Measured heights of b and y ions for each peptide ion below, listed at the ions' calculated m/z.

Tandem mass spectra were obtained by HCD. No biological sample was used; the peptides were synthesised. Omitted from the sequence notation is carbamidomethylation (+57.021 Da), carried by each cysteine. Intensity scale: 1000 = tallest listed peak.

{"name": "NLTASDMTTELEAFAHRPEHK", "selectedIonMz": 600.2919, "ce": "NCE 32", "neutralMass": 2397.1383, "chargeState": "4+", "masses": [147.113,228.134,284.172,329.182,402.217,437.736,445.570,510.267,511.270,546.789,611.310,666.368,666.983,667.852,732.373,782.897,803.427,833.421,874.464,898.941,956.455,999.971,1021.533,1035.489,1092.570,1221.612,1334.696], "heights": [108,578,205,157,36,48,36,241,229,398,603,169,24,1000,699,988,241,879,193,361,410,964,120,133,145,96,48], "ann": ["y1","b2","y2","b3","y6 2+","y7 2+","y11 3+","y4","y8 2+","y9 2+","y10 2+","y5","y17 3+","y11 2+","y12 2+","y13 2+","y6","y14 2+","y7","y15 2+","y16 2+","y17 2+","y8","y18 2+","y9","y10","y11"]}

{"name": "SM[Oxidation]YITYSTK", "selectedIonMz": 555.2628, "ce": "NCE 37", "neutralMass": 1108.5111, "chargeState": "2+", "masses": [147.113,235.075,248.160,300.155,335.193,398.138,498.256,599.304,712.388,875.451], "heights": [310,1000,410,40,740,230,430,750,360,500], "ann": ["y1","b2","y2","y5 2+","y3","b3","y4","y5","y6","y7"]}

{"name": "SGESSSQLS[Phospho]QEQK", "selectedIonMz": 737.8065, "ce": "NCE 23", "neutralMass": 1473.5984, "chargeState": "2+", "masses": [145.061,147.113,274.103,275.171,361.135,404.214,448.167,532.273,663.258,665.780,699.271,776.342,812.355,940.414,1027.446,1114.478,1200.442,1201.510,1328.500], "heights": [160,370,460,260,380,170,230,110,370,120,1000,530,480,140,730,520,230,520,190], "ann": ["b2","y1","b3","y2","b4","y3","b5","y4","b7","y11 2+","y5","b8","y6","y7","y8","y9","b11","y10","b12"]}

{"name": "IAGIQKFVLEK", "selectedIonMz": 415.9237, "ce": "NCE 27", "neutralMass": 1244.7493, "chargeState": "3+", "masses": [147.113,185.128,242.150,276.155,389.239,446.269,488.308,502.811,531.321,566.840,635.376,758.456,763.471,857.524,891.530], "heights": [110,110,60,70,90,60,70,50,500,1000,140,10,140,50,110], "ann": ["y1","b2","b3","y2","y3","y7 2+","y4","y8 2+","y9 2+","y10 2+","y5","b7","y6","b8","y7"]}

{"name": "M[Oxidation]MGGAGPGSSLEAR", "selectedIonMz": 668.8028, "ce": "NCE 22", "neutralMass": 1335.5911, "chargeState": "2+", "masses": [246.156,279.083,336.105,375.199,393.126,464.163,521.185,529.765,575.315,816.421,873.442,944.480,1001.501,1058.522], "heights": [167,500,167,83,167,500,250,167,167,583,1000,167,250,583], "ann": ["y2","b2","b3","y3","b4","b5","b6","y12 2+","y5","y8","y9","y10","y11","y12"]}

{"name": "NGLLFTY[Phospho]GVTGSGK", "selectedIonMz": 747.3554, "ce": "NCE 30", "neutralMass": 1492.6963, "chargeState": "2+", "masses": [147.113,172.072,204.134,285.156,291.166,348.188,398.240,449.235,475.205,548.304,548.739,605.325,848.355,949.403,1096.471,1209.555], "heights": [70,320,30,1000,40,140,90,240,40,30,170,150,190,520,990,510], "ann": ["y1","b2","y2","b3","y3","y4","b4","y5","y9 2+","y6","y10 2+","y7","y8","y9","y10","y11"]}

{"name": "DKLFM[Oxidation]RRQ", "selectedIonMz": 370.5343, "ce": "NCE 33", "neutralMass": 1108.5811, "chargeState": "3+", "masses": [147.076,230.143,244.129,303.178,357.213,377.195,433.737,459.279,497.784], "heights": [97,65,161,65,97,323,1000,129,97], "ann": ["y1","y3 2+","b2","y2","b3","y5 2+","y6 2+","y3","y7 2+"]}

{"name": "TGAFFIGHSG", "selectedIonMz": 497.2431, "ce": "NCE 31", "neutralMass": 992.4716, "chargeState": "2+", "masses": [159.076,230.114,300.130,309.156,357.152,377.182,382.690,470.236,524.250,617.304,637.334,764.373,835.410,892.431], "heights": [1000,870,230,50,480,150,100,530,70,750,70,540,180,180], "ann": ["b2","b3","y3","y6 2+","y4","b4","y7 2+","y5","b5","y6","b6","y7","y8","y9"]}